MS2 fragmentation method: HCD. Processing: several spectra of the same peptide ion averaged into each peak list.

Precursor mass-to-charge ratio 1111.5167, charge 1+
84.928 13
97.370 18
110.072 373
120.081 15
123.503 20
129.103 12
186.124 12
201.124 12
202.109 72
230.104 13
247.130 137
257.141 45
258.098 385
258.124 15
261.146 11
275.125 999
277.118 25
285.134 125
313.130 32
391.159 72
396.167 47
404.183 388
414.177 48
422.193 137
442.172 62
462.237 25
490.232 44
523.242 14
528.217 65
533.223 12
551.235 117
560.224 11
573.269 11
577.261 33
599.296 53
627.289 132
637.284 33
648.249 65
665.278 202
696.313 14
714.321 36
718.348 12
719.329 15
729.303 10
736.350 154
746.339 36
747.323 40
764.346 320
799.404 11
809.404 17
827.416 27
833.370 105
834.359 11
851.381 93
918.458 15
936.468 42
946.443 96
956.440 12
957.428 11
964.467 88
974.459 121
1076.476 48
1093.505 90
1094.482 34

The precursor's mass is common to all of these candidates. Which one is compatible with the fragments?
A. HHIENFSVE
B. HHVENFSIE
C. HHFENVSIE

Option C. A count of matched b and y ions gives 4 for A, 6 for B and 9 for C.

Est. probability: 99%
Peak assignments: 261.146 -> y2, 974.459 -> y8, 275.125 -> b2, 422.193 -> b3, 551.235 -> b4, 665.278 -> b5, 764.346 -> b6, 851.381 -> b7, 964.467 -> b8, 956.440 -> y8-H2O, 957.428 -> y8-NH3, 533.223 -> b4-H2O, 648.249 -> b5-NH3, 746.339 -> b6-H2O, 747.323 -> b6-NH3, 833.370 -> b7-H2O, 834.359 -> b7-NH3, 946.443 -> b8-H2O, 247.130 -> a2, 523.242 -> a4, 637.284 -> a5, 736.350 -> a6, 936.468 -> a8, 1093.505 -> parent-H2O, 1094.482 -> parent-NH3, 201.124 -> int. SI, 257.141 -> int. HF-CO, 277.118 -> int. FE, 285.134 -> int. HF, 391.159 -> int. FEN, 396.167 -> int. HFE-H2O, 414.177 -> int. HFE, 490.232 -> int. FENV, 528.217 -> int. HFEN, 110.072 -> immonium H, 120.081 -> immonium F